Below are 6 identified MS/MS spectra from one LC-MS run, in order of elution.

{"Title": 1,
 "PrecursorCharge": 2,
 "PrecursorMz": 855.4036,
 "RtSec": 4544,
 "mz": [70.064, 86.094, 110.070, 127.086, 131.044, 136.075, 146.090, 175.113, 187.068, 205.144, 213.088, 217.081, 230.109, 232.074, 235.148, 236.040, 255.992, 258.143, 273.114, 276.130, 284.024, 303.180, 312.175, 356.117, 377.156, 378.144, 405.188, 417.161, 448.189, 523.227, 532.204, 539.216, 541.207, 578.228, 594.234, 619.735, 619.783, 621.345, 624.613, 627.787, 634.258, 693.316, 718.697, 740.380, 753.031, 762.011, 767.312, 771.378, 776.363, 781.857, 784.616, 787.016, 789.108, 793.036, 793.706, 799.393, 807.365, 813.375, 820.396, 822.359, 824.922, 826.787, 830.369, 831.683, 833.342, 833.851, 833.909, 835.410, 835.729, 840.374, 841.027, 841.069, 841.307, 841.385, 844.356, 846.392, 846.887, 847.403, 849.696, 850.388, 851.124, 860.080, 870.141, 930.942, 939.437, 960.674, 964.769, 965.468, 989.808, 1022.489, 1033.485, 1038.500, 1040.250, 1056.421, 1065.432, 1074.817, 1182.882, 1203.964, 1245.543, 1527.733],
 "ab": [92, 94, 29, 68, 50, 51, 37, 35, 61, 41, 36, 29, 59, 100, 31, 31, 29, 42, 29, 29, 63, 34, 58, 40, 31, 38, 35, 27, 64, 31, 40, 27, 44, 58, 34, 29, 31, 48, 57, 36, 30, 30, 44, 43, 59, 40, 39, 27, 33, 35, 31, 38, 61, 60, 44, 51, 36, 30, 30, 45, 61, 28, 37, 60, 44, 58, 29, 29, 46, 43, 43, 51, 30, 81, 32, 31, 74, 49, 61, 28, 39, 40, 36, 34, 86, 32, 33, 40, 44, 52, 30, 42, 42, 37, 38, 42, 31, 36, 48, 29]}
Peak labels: 578.228 [y5]; 840.374 [y7 +YV]; 939.437 [y8 +V]; 1038.500 [y9 +V]; 771.378 [b7]; 1033.485 [b9 +VY]; 822.359 [y7-H2O]; 541.207 [b5-H2O]; 846.392 [prec-H2O^2+]; 846.887 [prec-NH3^2+]; 86.094 [immonium L/I]; 136.075 [immonium Y]
Peptide: WADADIVVYVGC[+57.0215]GER
Conf.: very likely, 90%
Elemental formula: C75H112N20O24S
Calculated mass: 1708.7879 Da
Mass error: +2.8 ppm
Protein match: A-type ATP synthase subunit A (atpA, I3R1D1)
Organism: Haloferax mediterranei

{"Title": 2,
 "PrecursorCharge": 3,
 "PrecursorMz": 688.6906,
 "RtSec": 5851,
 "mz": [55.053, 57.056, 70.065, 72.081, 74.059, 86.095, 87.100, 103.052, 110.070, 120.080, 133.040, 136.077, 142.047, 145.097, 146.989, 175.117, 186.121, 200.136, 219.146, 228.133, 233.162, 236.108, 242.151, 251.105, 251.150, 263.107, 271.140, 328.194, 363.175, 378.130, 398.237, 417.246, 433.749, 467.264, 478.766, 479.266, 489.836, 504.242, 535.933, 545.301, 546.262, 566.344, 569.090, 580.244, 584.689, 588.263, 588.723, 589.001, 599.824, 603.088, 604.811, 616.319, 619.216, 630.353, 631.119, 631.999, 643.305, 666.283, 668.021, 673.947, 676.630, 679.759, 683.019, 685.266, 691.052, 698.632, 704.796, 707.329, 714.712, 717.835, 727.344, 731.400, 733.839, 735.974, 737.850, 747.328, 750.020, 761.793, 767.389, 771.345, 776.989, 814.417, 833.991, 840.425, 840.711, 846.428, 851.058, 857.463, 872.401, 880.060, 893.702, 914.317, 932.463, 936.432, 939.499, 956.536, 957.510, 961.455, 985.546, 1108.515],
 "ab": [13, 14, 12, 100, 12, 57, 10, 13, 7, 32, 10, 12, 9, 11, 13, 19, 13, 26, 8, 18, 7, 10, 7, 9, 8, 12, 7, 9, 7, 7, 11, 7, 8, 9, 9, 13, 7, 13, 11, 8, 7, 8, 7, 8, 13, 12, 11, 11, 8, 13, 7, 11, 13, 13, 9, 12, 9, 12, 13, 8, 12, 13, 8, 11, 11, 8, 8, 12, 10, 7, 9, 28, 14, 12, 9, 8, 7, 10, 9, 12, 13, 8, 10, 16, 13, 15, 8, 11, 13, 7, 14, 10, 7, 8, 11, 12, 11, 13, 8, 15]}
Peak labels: 175.117 [y1 +R]; 417.246 [y3 +LE]; 630.353 [y6 +GGV]; 731.400 [y7 +T]; 846.428 [y8 +D]; 961.455 [y9 +D]; 1108.515 [y10 +F]; 228.133 [b2 +NL]; 398.237 [b4 +GL]; 616.319 [b6 +M[+15.9949]A]; 857.463 [b9 +AGL]; 956.536 [b10 +V]; 546.262 [y10-NH3^2+]; 727.344 [b8-NH3]; 840.425 [b9-NH3]; 939.499 [b10-NH3]; 200.136 [a2]; 683.019 [prec-NH3^3+]; 242.151 [internal AGL]; 378.130 [internal FDD]; 72.081 [immonium V]; 74.059 [immonium T]; 86.095 [immonium L/I]; 120.080 [immonium F]; 87.100 [immonium L/I M+1]
Peptide: NLGLM[+15.9949]AAGLVFDDTGGVLER
Conf.: near certain, 99%
Elemental formula: C89H146N24O30S
Calculated mass: 2063.0357 Da
Mass error: +6.9 ppm
Protein match: Poly(3-hydroxyalkanoate) polymerase subunit PhaC (phaC, I3R9Z4)
Organism: Haloferax mediterranei

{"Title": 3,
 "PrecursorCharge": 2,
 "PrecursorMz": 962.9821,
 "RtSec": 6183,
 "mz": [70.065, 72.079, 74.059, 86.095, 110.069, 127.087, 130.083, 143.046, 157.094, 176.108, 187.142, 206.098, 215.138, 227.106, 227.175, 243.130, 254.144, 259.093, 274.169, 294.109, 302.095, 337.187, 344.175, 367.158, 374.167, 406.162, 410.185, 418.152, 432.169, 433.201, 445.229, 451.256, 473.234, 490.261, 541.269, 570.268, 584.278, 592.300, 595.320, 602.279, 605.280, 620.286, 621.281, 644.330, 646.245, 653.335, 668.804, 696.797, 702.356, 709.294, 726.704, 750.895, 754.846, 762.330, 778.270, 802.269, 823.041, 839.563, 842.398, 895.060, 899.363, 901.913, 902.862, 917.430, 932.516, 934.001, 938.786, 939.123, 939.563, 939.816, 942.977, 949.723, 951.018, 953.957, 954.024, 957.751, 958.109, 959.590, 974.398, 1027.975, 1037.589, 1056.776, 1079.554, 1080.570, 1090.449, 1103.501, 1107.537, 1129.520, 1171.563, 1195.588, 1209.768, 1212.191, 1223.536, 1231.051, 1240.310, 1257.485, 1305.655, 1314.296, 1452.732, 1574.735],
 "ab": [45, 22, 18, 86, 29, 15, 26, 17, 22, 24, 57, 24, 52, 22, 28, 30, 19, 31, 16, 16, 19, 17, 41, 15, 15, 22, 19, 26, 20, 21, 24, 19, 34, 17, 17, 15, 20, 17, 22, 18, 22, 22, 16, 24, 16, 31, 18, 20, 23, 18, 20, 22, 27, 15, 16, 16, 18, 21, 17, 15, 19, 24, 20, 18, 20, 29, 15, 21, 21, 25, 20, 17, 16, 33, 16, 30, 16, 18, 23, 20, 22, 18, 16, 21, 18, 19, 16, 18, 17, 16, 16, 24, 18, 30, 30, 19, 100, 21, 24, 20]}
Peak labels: 490.261 [y4]; 605.280 [y5 +D]; 932.516 [y8 +LTI]; 1079.554 [y9 +F]; 1305.655 [y11 +PE]; 653.335 [y11^2+]; 1452.732 [y12 +F]; 215.138 [b2 +TL]; 344.175 [b3 +E]; 620.286 [b5 +EF]; 473.234 [y4-NH3]; 644.330 [y11-H2O^2+]; 602.279 [b5-H2O]; 74.059 [a1]; 187.142 [a2]; 953.957 [prec-H2O^2+]; 374.167 [internal EFP]; 70.065 [immonium P]; 86.095 [immonium L/I]
Peptide: TLEEFPEFLTIDDSLR
Conf.: near certain, 99%
Elemental formula: C87H133N19O30
Calculated mass: 1923.9466 Da
Mass error: +1.6 ppm
Protein match: Uncharacterized protein (HFX_1816, I3R5K9)
Organism: Haloferax mediterranei

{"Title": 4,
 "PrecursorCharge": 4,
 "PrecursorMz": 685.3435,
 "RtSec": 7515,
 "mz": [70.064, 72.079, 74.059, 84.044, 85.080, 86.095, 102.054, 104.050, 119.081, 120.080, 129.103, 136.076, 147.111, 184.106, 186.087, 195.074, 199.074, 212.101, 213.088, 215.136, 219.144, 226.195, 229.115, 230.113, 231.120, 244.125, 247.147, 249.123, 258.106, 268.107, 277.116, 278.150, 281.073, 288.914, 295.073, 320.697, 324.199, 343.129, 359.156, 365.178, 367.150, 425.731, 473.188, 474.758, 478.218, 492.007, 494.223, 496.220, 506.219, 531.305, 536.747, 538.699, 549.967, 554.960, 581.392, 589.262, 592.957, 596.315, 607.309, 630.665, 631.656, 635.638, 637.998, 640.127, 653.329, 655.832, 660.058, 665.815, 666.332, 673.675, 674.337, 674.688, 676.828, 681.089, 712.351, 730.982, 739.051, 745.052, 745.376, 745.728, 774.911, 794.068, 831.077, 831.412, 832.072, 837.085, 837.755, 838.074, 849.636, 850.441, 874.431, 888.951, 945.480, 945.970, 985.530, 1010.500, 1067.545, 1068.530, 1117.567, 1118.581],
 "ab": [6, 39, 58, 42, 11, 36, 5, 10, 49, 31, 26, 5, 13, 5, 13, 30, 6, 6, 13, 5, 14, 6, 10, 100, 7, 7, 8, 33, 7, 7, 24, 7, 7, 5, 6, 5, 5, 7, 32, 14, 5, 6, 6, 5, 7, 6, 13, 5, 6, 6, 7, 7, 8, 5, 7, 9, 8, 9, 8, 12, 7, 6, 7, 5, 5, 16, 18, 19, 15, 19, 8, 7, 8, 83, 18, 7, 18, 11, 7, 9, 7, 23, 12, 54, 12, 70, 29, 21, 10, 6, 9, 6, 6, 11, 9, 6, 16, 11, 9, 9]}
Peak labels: 147.111 [y1 +K]; 74.059 [y1^2+]; 278.150 [y2 +M]; 365.178 [y3 +S]; 494.223 [y4 +E]; 607.309 [y5 +L]; 474.758 [y8^2+ +VNK]; 531.305 [y9^2+ +I]; 653.329 [y11^2+ +DE]; 888.951 [y15^2+]; 945.480 [y16^2+ +L]; 630.665 [y16^3+]; 673.675 [y17^3+ +E]; 1067.545 [y18^2+ +D]; 745.052 [y19^3+ +V]; 794.068 [y20^3+ +F]; 837.085 [y21^3+ +E]; 230.113 [b2 +TQ]; 359.156 [b3 +E]; 506.219 [b4 +F]; 212.101 [b2-H2O]; 213.088 [b2-NH3]; 681.089 [prec-NH3^4+]; 229.115 [internal LD]; 249.123 [internal EF-CO]; 258.106 [internal QE]; 277.116 [internal EF]; 473.188 [internal DELD]; 72.079 [immonium V]; 84.044 [immonium E-H2O]; 86.095 [immonium L/I]; 102.054 [immonium E]; 104.050 [immonium M]; 120.080 [immonium F]
Peptide: TQEFVDELDDKLDEIVNKLESMK
Conf.: near certain, 99%
Elemental formula: C118H192N28O44S
Calculated mass: 2737.3368 Da
Mass error: +3.0 ppm
Protein match: Transcriptional regulator (HFX_1141, I3R3P7)
Organism: Haloferax mediterranei

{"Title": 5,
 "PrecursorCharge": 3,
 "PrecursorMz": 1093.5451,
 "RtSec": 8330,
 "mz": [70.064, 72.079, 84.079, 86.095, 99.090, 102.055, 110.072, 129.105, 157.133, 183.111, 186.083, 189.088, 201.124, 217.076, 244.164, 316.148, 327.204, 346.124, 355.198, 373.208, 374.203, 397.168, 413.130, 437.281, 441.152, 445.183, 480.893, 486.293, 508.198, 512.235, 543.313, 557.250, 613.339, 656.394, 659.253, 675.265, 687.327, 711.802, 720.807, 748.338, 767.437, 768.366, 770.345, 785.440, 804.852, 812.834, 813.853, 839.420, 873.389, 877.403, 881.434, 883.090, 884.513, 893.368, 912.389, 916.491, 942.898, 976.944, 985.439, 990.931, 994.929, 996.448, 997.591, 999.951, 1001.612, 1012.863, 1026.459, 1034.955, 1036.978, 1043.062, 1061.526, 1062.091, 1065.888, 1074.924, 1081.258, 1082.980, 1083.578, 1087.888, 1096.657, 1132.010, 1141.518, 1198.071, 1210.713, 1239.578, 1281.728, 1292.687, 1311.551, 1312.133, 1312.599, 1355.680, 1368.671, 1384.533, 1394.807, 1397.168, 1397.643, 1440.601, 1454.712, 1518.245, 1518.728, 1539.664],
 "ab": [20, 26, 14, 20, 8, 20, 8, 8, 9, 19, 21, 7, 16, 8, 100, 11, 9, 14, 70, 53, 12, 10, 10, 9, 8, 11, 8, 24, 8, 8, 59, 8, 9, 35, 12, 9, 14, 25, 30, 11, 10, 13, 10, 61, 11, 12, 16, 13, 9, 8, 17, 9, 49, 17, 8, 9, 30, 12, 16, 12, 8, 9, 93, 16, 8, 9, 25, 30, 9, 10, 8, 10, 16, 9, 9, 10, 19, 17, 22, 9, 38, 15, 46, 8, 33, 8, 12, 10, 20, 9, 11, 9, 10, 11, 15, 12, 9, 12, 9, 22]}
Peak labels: 244.164 [y2 +PK]; 373.208 [y3 +E]; 486.293 [y4 +I]; 543.313 [y5 +G]; 656.394 [y6 +L]; 785.440 [y7 +E]; 884.513 [y8 +V]; 997.591 [y9 +L]; 1096.657 [y10 +V]; 1210.713 [y11 +N]; 1281.728 [y12 +A]; 1394.807 [y13 +L]; 201.124 [b2 +VT]; 768.366 [b7]; 881.434 [b8 +L]; 996.448 [b9 +D]; 1311.551 [b12 +EGE]; 1440.601 [b13 +E]; 720.807 [b13^2+]; 1539.664 [b14 +V]; 770.345 [b14^2+]; 813.853 [b15^2+ +S]; 942.898 [b17^2+ +EE]; 1034.955 [b19^2+ +LA]; 1141.518 [b21^2+ +NV]; 1198.071 [b22^2+ +L]; 1312.133 [b24^2+ +VE]; 1368.671 [b25^2+ +L]; 1397.168 [b26^2+ +G]; 1518.245 [b28^2+ +IE]; 355.198 [y3-H2O]; 767.437 [y7-H2O]; 183.111 [b2-H2O]; 711.802 [b13-H2O^2+]; 804.852 [b15-H2O^2+]; 1082.980 [b20-H2O^2+]; 1087.888 [prec-NH3^3+]; 316.148 [internal EVS]; 327.204 [internal NVL]; 346.124 [internal TED]; 70.064 [immonium P]; 72.079 [immonium V]; 84.079 [immonium K-NH3]; 86.095 [immonium L/I]; 102.055 [immonium E]; 110.072 [immonium H]
Peptide: VTEDSHVLDEGEEVSEELANVLVELGIEPK
Conf.: near certain, 99%
Elemental formula: C141H228N34O55
Calculated mass: 3277.6089 Da
Mass error: +1.4 ppm
Protein match: Large ribosomal subunit protein uL10 (rplJ, I3R884)
Organism: Haloferax mediterranei

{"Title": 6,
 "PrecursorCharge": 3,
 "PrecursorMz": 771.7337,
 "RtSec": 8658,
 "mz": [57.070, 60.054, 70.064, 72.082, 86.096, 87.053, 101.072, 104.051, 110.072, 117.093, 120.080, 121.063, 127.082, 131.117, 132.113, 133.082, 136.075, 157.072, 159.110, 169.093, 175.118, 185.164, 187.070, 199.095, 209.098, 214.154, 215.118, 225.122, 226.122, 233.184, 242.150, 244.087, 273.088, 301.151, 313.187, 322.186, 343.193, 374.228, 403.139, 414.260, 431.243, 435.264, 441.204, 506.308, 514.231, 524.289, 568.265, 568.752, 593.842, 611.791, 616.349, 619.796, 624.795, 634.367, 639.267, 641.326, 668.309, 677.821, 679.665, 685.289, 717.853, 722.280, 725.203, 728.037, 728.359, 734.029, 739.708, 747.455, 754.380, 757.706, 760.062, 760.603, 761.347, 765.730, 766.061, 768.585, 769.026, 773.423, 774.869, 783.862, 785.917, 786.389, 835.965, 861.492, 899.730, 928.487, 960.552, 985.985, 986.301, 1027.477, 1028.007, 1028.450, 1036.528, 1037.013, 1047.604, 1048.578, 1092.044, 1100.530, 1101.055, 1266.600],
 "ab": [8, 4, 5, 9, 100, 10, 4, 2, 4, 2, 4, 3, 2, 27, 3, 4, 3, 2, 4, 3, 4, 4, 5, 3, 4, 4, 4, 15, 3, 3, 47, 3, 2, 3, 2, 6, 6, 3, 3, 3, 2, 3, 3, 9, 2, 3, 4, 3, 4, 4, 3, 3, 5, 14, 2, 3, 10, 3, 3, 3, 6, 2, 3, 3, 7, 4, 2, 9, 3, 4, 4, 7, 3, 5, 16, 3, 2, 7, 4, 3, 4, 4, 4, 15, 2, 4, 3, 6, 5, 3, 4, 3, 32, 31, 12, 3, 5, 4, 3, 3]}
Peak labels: 175.118 [y1 +R]; 322.186 [y2 +F]; 435.264 [y3 +L]; 506.308 [y4 +A]; 634.367 [y5 +Q]; 747.455 [y6 +L]; 374.228 [y6^2+]; 861.492 [y7 +N]; 431.243 [y7^2+]; 960.552 [y8 +V]; 1047.604 [y9 +S]; 785.917 [y14^2+]; 928.487 [y17^2+ +ADV]; 985.985 [y18^2+ +D]; 1036.528 [y19^2+ +T]; 242.150 [b2 +IQ]; 343.193 [b3 +T]; 1266.600 [b12]; 783.862 [b15^2+ +SVN]; 1028.007 [y19-NH3^2+]; 1092.044 [y20-NH3^2+]; 225.122 [b2-NH3]; 441.204 [b4-NH3]; 568.265 [b11-H2O^2+]; 568.752 [b11-NH3^2+]; 624.795 [b12-H2O^2+]; 668.309 [b13-H2O^2+]; 717.853 [b14-H2O^2+]; 774.869 [b15-H2O^2+]; 214.154 [a2]; 765.730 [prec-H2O^3+]; 766.061 [prec-NH3^3+]; 187.070 [internal DA]; 301.151 [internal SVN]; 313.187 [internal LQA]; 72.082 [immonium V]; 86.096 [immonium L/I]; 101.072 [immonium Q]; 110.072 [immonium H]; 120.080 [immonium F]
Peptide: IQTDADVHGDTISVNLQALFR
Conf.: near certain, 99%
Elemental formula: C100H161N29O34
Calculated mass: 2312.1761 Da
Mass error: +1.4 ppm
Protein match: Uncharacterized protein (HFX_5226, I3R9Z8)
Organism: Haloferax mediterranei

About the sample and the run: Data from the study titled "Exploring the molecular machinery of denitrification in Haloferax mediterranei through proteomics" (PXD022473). In terms of species, the sample is from Haloferax mediterranei ATCC 33500. The sample: strain: R-4 (ATCC 33500); material: membrane fraction (detergent micelles); genotype: wild type; treatment: anaerobic with 50 mM nitrate (denitrifying); time: 6 days anaerobic incubation; medium: 20% salt water with 0.5% yeast extract; extract: Triton X-100 solubilised membrane proteins; method: reversed-phase peptide LC, positive ESI QTOF, Auto MS/MS. The digest was prepared with trypsin. Fragmentation was done with CID.